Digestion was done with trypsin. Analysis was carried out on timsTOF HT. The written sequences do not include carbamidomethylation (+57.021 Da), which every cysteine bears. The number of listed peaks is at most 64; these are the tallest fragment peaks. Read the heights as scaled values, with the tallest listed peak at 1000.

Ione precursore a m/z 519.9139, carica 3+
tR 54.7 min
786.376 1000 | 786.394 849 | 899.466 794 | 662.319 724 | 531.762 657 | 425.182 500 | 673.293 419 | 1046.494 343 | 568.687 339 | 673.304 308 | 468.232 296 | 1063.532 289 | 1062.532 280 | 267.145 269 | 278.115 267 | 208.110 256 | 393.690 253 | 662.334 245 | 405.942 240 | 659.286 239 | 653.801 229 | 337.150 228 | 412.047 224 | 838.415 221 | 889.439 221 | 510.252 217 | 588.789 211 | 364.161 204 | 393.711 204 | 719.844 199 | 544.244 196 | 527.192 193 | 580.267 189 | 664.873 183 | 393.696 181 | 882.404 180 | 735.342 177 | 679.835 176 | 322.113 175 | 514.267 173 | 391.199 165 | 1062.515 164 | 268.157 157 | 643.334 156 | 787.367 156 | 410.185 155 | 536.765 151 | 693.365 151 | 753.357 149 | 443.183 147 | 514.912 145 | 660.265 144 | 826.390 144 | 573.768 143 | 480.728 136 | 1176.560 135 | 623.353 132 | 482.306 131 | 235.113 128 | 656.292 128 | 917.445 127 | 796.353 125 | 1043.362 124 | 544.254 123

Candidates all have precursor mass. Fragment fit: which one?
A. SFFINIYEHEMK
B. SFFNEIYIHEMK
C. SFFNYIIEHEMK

Result: C, SFFNYIIEHEMK. Series b and y, matched ions: 6 for A, 6 for B and 12 for C.

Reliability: very strong, 99%
Fragment annotation: 337.150 -> y5^2+, 364.161 -> b3-H2O, 391.199 -> int. NYI, 393.696 -> y6^2+, 425.182 -> int. FNY, 527.192 -> int. EHEM, 531.762 -> y8^2+, 544.254 -> y4, 580.267 -> y9-NH3^2+, 588.789 -> y9^2+, 653.801 -> y10-NH3^2+, 659.286 -> b5, 662.319 -> y10^2+, 673.293 -> y5, 786.376 -> y6, 899.466 -> y7, 1062.532 -> y8, 1063.532 -> y8 isotope, 1176.560 -> y9